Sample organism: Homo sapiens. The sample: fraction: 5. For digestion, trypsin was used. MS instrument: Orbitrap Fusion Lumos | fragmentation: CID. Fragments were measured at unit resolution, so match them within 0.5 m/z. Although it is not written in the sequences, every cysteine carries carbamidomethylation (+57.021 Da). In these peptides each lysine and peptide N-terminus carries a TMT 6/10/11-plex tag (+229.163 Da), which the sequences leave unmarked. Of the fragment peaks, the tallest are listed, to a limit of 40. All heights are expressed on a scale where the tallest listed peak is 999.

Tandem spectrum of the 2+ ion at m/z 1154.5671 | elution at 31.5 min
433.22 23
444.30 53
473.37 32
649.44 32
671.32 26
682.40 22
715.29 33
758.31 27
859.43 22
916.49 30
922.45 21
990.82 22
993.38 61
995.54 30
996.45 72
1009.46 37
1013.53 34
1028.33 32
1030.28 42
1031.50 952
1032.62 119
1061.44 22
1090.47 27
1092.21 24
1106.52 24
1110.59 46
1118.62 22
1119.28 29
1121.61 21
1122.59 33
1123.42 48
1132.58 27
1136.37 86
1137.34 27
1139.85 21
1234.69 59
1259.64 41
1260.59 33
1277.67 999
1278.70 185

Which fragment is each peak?
433.22 is y2, 649.44 is y4, 922.45 is y7, 1009.46 is y8, 1277.67 is y11, 996.45 is y18²⁺, 671.32 is b4, 758.31 is b5, 859.43 is b6, 916.49 is b7, 1031.50 is b8, 1106.52 is y9-NH3, 1259.64 is y11-H2O, 1013.53 is b8-H2O, 1110.59 is b9-H2O, 1032.62 is b8+i, 1278.70 is y11+i

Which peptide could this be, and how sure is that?
SPQESTGDPGNSSSVSEGK (0.99)